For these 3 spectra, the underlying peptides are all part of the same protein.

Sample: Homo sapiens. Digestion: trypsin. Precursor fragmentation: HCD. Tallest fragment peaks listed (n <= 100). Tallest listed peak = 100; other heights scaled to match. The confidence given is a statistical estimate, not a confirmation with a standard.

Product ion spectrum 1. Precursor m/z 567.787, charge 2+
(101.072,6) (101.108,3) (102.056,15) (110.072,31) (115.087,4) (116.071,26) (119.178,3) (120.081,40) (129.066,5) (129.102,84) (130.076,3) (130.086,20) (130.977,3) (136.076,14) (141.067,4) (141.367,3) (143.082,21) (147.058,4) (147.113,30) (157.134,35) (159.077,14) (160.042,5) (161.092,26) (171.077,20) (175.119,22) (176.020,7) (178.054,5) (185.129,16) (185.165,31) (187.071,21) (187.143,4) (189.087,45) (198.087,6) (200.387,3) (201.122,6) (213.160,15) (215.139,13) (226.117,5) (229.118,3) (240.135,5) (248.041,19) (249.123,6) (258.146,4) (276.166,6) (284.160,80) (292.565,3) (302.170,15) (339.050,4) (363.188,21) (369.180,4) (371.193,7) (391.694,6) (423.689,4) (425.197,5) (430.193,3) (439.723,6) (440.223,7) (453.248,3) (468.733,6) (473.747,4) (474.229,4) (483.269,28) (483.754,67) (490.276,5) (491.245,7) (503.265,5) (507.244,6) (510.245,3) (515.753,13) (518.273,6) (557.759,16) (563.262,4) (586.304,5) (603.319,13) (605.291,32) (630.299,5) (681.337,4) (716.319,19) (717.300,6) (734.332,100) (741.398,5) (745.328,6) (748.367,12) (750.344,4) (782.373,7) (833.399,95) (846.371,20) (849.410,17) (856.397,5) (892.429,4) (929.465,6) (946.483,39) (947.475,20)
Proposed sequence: STLVENQSEK - 0.99
Peak identities: 101.07 immonium Q; 101.11 immonium K; 102.06 immonium E; 129.10 y1-H2O; 130.09 y1-NH3; 147.11 y1; 161.09 a2; 171.08 b2-H2O; 185.17 int(LV-CO); 187.14 int(TL-CO); 189.09 b2; 201.12 int(VE-CO); 213.16 int(LV); 215.14 int(TL); 229.12 int(VE); 258.15 y2-H2O; 284.16 b3-H2O; 302.17 b3; 363.19 y3; 473.75 y8++; 491.25 y4; 515.75 y9-NH3++; 605.29 y5; 716.32 y6-H2O; 717.30 y6-NH3; 734.33 y6; 833.40 y7; 929.47 y8-NH3; 946.48 y8

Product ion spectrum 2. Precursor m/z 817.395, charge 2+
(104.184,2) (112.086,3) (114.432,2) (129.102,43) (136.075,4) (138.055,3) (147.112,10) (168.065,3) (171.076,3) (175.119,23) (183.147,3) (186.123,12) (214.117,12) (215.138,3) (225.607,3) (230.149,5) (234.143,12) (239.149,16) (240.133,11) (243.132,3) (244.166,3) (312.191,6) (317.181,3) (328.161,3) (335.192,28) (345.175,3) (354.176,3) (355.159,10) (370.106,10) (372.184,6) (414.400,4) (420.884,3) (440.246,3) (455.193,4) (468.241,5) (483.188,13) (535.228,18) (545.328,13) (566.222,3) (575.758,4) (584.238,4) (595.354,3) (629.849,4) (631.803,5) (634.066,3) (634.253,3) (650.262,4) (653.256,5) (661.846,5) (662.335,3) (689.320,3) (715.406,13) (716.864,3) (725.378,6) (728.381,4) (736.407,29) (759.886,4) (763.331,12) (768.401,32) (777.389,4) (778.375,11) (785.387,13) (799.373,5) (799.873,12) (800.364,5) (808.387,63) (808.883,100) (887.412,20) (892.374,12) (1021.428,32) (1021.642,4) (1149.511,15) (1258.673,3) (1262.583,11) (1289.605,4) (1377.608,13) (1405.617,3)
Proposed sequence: QKDLKEELDAC[+57.0215]ER - 0.99
Peak identities: 112.09 immonium R-NH3; 175.12 y1; 215.14 int(EL-CO); 239.15 b2-H2O; 240.13 b2-NH3; 243.13 int(EL); 354.18 b3-H2O; 355.16 b3-NH3; 372.18 b3; 468.24 b4-NH3; 535.23 y4; 595.35 b5-H2O; 631.80 y10++; 650.26 y5; 689.32 y11++; 725.38 b6-NH3; 763.33 y6; 808.39 precursor-H2O++; 808.88 precursor-NH3++; 892.37 y7; 1021.43 y8; 1149.51 y9; 1262.58 y10; 1377.61 y11

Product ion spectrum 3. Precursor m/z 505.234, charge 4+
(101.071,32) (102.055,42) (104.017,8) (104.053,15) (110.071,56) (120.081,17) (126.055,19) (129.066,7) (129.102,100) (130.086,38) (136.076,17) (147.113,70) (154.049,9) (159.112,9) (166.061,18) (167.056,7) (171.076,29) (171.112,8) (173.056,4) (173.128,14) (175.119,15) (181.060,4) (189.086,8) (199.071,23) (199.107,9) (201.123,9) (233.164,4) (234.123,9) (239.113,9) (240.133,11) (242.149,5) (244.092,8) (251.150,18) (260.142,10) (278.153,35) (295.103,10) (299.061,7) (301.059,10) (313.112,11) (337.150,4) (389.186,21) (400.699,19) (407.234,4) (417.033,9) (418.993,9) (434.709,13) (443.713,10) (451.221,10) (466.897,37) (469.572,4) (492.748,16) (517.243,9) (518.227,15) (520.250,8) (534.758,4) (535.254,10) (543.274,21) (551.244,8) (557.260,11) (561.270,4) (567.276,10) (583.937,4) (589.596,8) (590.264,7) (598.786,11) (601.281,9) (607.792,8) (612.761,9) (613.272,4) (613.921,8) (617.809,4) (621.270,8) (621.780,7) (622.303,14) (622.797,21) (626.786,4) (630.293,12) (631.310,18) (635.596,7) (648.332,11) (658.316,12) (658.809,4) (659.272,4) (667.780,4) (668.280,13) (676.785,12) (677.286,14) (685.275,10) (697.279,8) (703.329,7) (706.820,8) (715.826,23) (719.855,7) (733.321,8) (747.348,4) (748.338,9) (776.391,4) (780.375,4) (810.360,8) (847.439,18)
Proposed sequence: ESNEKDTETHAQLQEMK - 0.99
Peak identities: 101.07 immonium Q; 102.06 a1; 104.05 immonium M; 110.07 immonium H; 129.10 y1-H2O; 130.09 y1-NH3; 147.11 y1; 189.09 a2; 199.07 b2-H2O; 239.11 int(TH); 242.15 int(QL); 244.09 int(NE); 260.14 y2-H2O; 278.15 y2; 313.11 b3-H2O; 389.19 y3-H2O; 492.75 y8++; 517.24 y4-H2O; 518.23 y4-NH3; 520.25 y13+++; 534.76 y9-NH3++; 535.25 y4; 543.27 y9++; 598.79 y10-H2O++; 601.28 y15+++; 607.79 y10++; 612.76 b11-H2O++; 630.29 y16+++; 631.31 y5-NH3; 648.33 y5; 658.32 y11++; 676.79 b12-H2O++; 677.29 b12-NH3++; 685.28 b6-H2O; 706.82 y12-H2O++; 715.83 y12++; 733.32 b13-H2O++; 776.39 y6; 847.44 y7

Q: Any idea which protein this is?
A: Coiled-coil domain-containing protein 136 (CCDC136, Q96JN2).

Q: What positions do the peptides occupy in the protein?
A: STLVENQSEK (407-416), ESNEKDTETHAQLQEMK (469-485), QKDLKEELDACER (888-900).

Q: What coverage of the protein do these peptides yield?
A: Out of 1154 residues, 40; that is 3%.